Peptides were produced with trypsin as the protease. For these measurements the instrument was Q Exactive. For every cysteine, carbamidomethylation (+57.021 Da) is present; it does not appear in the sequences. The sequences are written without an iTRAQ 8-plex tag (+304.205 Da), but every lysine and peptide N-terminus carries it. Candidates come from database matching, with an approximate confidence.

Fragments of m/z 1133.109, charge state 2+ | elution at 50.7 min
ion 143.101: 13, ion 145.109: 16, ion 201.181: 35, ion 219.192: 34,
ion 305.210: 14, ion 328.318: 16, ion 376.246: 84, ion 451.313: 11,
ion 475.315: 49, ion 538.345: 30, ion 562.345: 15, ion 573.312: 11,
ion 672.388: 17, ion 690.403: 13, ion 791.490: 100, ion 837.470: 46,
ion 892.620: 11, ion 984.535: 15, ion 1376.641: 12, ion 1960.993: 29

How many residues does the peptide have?
The peptide is 16 residues long.

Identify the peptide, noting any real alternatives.
AVSQFFSGSCVPGVSK (confidence 0.99)

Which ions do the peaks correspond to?
  791.490 y5
  376.246 b1
  475.315 b2
  837.470 b5
  538.345 y2
  672.388 b4-18
  562.345 b3
  984.535 b6
  305.210 tag ion
  690.403 b4
  451.313 y1

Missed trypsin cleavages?
Count: 0.

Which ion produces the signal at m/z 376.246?
The ion b1 gives the peak at m/z 376.246; it corresponds to the first residue (A), charge 1+.